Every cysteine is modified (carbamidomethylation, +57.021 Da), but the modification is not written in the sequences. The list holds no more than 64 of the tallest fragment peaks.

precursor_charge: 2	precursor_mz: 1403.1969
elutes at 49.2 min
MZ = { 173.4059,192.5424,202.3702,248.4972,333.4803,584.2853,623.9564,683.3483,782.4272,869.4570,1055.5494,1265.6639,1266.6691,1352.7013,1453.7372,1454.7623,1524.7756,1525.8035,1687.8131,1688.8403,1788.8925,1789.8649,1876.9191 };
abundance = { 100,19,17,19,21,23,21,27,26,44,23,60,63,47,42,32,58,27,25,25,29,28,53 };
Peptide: FLNAQAGDLSTYATSPIWSVVD(-18.01)GPWK
Probability: 0.35
Identified fragments:
| m/z | ion |
|---|---|
| 584.2853 | y5 |
| 683.3483 | y6 |
| 782.4272 | y7 |
| 869.4570 | y8 |
| 1055.5494 | y9 |
| 1265.6639 | y11 |
| 1266.6691 | y11+i |
| 1352.7013 | y12 |
| 1453.7372 | y13 |
| 1524.7756 | y14 |
| 1788.8925 | y16 |

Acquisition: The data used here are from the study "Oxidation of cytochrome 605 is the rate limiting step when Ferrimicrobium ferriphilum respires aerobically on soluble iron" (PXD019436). The sample analysed here came from Ferrimicrobium acidiphilum DSM 19497. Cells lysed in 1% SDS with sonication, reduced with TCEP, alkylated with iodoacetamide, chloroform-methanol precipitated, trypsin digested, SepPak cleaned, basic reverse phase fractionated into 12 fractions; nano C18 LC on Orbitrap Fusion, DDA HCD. Sample conditions: strain: DSM 19497; material: cells. The peptides result from digestion with trypsin. Mass spectrometer Orbitrap Fusion, fragmentation HCD.